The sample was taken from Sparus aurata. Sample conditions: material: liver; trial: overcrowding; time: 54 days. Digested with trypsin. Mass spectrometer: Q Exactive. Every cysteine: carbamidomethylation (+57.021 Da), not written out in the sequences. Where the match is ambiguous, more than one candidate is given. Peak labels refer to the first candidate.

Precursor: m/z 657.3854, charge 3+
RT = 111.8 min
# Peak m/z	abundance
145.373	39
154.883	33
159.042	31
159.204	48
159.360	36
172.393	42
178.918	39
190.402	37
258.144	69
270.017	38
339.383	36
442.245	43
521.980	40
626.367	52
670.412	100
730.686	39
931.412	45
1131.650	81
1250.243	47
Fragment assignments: 258.144: b3+, 670.412: y6+, 1131.650: y10+
Possible peptides:
- GVTIAAGGVLPNIHPELLAK (0.60)
Measured neutral mass: 1969.134 Da